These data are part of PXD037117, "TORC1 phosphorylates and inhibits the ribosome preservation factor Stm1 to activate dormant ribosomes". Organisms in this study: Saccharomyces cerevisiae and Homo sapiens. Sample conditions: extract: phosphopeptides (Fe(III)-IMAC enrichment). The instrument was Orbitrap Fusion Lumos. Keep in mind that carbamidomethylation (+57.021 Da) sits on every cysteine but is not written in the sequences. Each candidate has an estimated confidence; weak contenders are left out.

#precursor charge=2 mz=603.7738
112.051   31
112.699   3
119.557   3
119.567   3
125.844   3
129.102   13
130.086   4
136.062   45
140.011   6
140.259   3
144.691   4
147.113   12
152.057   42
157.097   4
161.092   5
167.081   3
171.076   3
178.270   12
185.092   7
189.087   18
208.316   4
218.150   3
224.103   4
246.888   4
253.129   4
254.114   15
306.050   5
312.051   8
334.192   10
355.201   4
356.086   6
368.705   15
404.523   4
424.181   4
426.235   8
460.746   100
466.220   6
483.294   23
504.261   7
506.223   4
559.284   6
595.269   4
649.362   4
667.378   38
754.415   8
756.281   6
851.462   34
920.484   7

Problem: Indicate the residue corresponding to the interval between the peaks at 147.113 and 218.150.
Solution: The residue mass of alanine (A) is 71.037, which matches the gap of 71.037.

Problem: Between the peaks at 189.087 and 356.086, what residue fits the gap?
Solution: The match is serine (S) with phosphorylation: gap 166.999, residue mass 166.998.

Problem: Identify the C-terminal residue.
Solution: Lysine (K)

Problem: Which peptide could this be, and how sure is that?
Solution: TSS[Phospho]PSPSPPAAK
Chance of being right: 0.99

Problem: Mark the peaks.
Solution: 129.102 (y(1)-H2O); 130.086 (y(1)-NH3); 147.113 (y(1)); 157.097 (int PS-CO); 161.092 (a(2)); 167.081 (int PS-H2O); 171.076 (b(2)-H2O); 185.092 (int PS); 189.087 (b(2)); 218.150 (y(2)); 334.192 (y(7)^2); 356.086 (b(3)); 368.705 (y(8)-H2O^2); 426.235 (y(9)^2); 460.746 (y(10)-H3PO4^2); 483.294 (y(5)); 504.261 (y(11)-H3PO4^2); 649.362 (y(7)-H2O); 667.378 (y(7)); 754.415 (y(8)); 851.462 (y(9)); 920.484 (y(10)-H3PO4)